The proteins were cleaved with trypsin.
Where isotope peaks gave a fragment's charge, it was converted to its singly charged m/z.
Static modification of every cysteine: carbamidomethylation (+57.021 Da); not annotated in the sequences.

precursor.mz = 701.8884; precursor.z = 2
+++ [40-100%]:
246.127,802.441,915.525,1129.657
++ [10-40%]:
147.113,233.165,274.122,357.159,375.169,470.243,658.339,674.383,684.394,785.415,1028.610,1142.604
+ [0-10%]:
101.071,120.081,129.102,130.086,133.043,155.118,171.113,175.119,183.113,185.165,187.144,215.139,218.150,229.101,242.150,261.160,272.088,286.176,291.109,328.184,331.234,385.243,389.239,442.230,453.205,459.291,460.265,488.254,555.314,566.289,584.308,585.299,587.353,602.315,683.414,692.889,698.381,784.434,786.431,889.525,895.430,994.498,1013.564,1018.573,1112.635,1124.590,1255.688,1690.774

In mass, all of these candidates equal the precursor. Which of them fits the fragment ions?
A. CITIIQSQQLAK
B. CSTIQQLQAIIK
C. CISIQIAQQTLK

Option A: CITIIQSQQLAK. Matching the b and y ions to the spectrum gives 13 for A, 1 for B and 4 for C.

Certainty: very high
Fragment matches: y1 (147.113), y2 (218.150), y3 (331.234), y4 (459.291), y5 (587.353), y6 (674.383), y7 (802.441), y8 (915.525), y9 (1028.610), y10 (1129.657), b2 (274.122), b3 (375.169), b4 (488.254), y1-H2O (129.102), y1-NH3 (130.086), y7-H2O (784.434), y7-NH3 (785.415), y10-NH3 (1112.635), b3-H2O (357.159), b4-H2O (470.243), a1 (133.043), a2 (246.127), parent-H2O(2+) (692.889), int. IT-CO (187.144), int. IT (215.139), int. IQ (242.150), imm Q (101.071)